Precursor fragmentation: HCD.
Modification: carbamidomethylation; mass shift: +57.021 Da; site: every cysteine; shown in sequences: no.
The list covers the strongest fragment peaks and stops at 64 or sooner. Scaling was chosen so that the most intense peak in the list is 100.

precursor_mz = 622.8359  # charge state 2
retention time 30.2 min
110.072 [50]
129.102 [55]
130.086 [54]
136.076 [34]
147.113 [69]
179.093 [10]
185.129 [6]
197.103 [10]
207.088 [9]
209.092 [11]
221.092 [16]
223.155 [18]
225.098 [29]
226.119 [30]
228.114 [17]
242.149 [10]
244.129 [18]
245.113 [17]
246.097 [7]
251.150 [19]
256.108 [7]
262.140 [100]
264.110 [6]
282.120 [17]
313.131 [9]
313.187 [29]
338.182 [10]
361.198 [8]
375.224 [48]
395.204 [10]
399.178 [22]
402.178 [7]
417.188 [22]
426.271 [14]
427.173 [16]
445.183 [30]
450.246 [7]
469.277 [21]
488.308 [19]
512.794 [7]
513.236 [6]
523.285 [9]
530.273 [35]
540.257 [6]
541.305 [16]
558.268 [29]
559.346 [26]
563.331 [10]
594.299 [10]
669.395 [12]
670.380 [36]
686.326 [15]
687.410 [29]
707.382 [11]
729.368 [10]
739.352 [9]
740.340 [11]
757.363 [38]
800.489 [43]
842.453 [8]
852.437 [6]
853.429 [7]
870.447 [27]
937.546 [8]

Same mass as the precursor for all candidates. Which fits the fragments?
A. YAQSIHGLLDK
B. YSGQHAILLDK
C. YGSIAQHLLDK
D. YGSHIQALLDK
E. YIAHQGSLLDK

D (YGSHIQALLDK).

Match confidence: near certain, 99%
Ion assignments: {"110.072": "immonium H", "129.102": "y1-H2O", "130.086": "y1-NH3", "136.076": "immonium Y", "147.113": "y1", "185.129": "internal AL", "197.103": "internal SH-CO", "207.088": "internal SH-H2O", "221.092": "b2", "223.155": "internal HI-CO", "225.098": "internal SH", "242.149": "internal IQ", "244.129": "y2-H2O", "245.113": "y2-NH3", "251.150": "internal HI", "262.140": "y2", "264.110": "internal GSH-H2O", "282.120": "internal GSH", "313.187": "internal IQA", "338.182": "internal SHI", "375.224": "y3", "395.204": "internal GSHI", "417.188": "a4", "426.271": "internal IQAL", "427.173": "b4-H2O", "445.183": "b4", "450.246": "internal HIQA", "469.277": "y8^2+", "488.308": "y4", "512.794": "y9^2+", "530.273": "a5", "540.257": "b5-H2O", "541.305": "y10^2+", "558.268": "b5", "559.346": "y5", "669.395": "y6-H2O", "670.380": "y6-NH3", "686.326": "b6", "687.410": "y6", "729.368": "a7", "739.352": "b7-H2O", "740.340": "b7-NH3", "757.363": "b7", "800.489": "y7", "842.453": "a8", "852.437": "b8-H2O", "853.429": "b8-NH3", "870.447": "b8", "937.546": "y8"}